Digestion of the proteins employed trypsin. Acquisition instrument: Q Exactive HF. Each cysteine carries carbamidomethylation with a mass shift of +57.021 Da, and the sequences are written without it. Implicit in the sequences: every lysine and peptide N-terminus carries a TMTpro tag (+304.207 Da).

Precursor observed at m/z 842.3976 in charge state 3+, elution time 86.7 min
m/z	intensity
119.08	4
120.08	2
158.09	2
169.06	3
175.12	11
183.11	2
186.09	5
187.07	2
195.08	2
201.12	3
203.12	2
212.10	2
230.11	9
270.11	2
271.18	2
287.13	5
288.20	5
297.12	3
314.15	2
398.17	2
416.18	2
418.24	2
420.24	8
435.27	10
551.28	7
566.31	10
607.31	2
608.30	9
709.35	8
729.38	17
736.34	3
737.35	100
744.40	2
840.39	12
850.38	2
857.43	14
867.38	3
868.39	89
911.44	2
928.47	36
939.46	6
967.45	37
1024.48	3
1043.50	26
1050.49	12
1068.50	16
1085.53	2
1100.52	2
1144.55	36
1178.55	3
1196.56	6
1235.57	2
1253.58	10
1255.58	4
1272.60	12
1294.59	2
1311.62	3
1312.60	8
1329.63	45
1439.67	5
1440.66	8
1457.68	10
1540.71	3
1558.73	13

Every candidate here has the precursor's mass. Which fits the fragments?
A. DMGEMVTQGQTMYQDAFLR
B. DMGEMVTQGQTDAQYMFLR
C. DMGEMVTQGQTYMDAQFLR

Result: B, DMGEMVTQGQTDAQYMFLR. The matched b and y ions number 18 for A, 22 for B and 18 for C.

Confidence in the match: 99%
Fragment annotation: 737.35 b4, 868.39 b5, 1329.63 y11, 967.45 b6, 928.47 y7, 1144.55 y9, 1043.50 y8, 729.38 y5, 1068.50 b7, 857.43 y6, 1558.73 y13, 1050.49 b7-H2O, 1272.60 y10, 840.39 a5, 175.12 y1, 435.27 y3, 1457.68 y12, 566.31 y4, 1253.58 b9, 608.30 b3, 230.11 int TQ, 420.24 b1, 1440.66 y12-NH3, 709.35 a4, 1312.60 y11-NH3, 551.28 b2, 939.46 a6, 1196.56 b8, 288.20 y2, 186.09 int QG, 287.13 int TQG, 1439.67 y12-H2O, 1255.58 y10-NH3, 1540.71 y13-H2O, 201.12 int VT, 1311.62 y11-H2O, 1178.55 b8-H2O, 169.06 int GE-H2O, 187.07 int GE, 183.11 int VT-H2O, 850.38 b5-H2O, 212.10 int TQ-H2O, 1235.57 b9-H2O, 418.24 y3-NH3, 911.44 y7-NH3, 271.18 y2-NH3, 158.09 y1-NH3, 120.08 Imm-F, 416.18 int QTDA